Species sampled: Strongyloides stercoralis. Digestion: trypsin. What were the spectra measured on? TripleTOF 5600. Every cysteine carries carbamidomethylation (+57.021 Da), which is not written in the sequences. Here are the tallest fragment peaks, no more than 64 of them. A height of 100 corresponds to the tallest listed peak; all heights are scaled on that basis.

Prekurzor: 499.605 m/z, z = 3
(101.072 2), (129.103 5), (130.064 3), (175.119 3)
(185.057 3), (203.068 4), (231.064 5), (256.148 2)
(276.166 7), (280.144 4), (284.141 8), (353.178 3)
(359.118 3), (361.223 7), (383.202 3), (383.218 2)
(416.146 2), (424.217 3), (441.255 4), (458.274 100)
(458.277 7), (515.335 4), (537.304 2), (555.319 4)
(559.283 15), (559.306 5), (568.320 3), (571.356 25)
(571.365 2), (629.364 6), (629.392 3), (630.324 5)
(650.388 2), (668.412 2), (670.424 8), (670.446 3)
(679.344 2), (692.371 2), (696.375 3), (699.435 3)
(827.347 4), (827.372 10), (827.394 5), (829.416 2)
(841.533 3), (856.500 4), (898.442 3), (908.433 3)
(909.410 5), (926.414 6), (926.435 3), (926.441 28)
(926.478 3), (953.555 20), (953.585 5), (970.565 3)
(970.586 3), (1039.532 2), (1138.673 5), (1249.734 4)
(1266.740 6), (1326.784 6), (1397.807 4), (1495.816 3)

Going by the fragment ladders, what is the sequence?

The precursor's neutral mass is 1495.793 Da, given m/z 499.605 and charge 3+.

y series, reading in from the C-terminus, initial value water plus a proton (19.018):
y1 175.119: +156.101 = R
y3 361.223: +186.104 = tentatively S + V, order unknown
y4 458.274: +97.051 = P
y5 571.356: +113.082 = L/I
y6 670.424: +99.068 = V
y7 856.500: +186.076 = W
y8 953.555: +97.055 = P
y10 1138.673: +185.118 = tentatively G + K, order unknown
y11 1266.740: +128.067 = Q
Intact peptide (MH+) less the final y ion: 230.06 = possibly D + D

b ions, from the N-terminus, starting at a proton (1.007):
b2 231.064: +230.057 = possibly D + D
b3 359.118: +128.054 = Q
b4 416.146: +57.028 = G
b ion 827.372: +411.226 = residues not identified by this step
b ion 926.435: +99.063 = V
b ion 1039.532: +113.097 = L/I

The complement of y 953.555 lies 128.11 from b 416.146: K

From these steps alone: {230.057}QGKPWVLP{186.104}R. I and L are not distinguished.

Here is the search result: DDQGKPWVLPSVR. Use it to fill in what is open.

230.057 = DD (calculated 230.054)
186.104 = SV (calculated 186.100)
The whole peptide comes to 1495.778 Da, against 1495.793 measured.

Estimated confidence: 0.99
Peak identities: imm Q = 101.07, y1 = 175.12, a2 = 203.07, b2 = 231.06, internal-PW = 284.14, b3 = 359.12, y3 = 361.22, b4 = 416.15, y4 = 458.27, y5 = 571.36, y6 = 670.42, b7 = 827.37, y7 = 856.50, a8 = 898.44, b8-H2O = 908.43, b8-NH3 = 909.41, b8 = 926.44, y8 = 953.56, b9 = 1039.53, y10 = 1138.67, y11 = 1266.74